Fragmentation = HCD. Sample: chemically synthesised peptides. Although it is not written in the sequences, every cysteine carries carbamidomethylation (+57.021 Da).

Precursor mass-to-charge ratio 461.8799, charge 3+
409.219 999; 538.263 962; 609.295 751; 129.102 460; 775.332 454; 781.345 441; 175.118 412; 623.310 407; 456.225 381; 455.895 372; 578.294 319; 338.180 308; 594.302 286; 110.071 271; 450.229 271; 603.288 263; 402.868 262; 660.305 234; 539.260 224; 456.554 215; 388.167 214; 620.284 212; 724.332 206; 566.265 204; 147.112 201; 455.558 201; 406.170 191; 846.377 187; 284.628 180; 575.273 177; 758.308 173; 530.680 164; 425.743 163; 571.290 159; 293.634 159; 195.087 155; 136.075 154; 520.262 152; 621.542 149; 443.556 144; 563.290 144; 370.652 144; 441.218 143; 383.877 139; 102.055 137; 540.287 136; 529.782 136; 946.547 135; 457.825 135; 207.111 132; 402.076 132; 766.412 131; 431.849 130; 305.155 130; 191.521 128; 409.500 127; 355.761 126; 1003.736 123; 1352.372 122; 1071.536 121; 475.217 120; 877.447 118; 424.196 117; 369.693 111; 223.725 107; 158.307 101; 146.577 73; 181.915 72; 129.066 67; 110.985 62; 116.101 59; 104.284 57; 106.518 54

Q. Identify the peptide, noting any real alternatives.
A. GSRSSQGDAEAYR
Assignment confidence: 99%

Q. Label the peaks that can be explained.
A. 409.219: y3 | 538.263: y4 | 609.295: y5 | 775.332: b8 | 781.345: y7 | 175.118: y1 | 338.180: y2 | 603.288: b6 | 660.305: b7 | 388.167: b8(2+) | 620.284: y11(2+) | 724.332: y6 | 846.377: b9 | 758.308: b8-NH3 | 293.634: b6-NH3(2+) | 136.075: immonium Y | 520.262: y4-H2O | 102.055: immonium E | 305.155: y5(2+) | 475.217: b5

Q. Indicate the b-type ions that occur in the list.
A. b5, b6, b7, b8 and b9.

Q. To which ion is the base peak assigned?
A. What appears at m/z 409.219 is y3, namely the last 3 residues (AYR), charge 1+.

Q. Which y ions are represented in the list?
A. y1, y2, y3, y4, y5, y6, y7 and y11.

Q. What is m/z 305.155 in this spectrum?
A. The annotation at m/z 305.155 is y5(2+), which stands for the last 5 residues (AEAYR), charge 2+.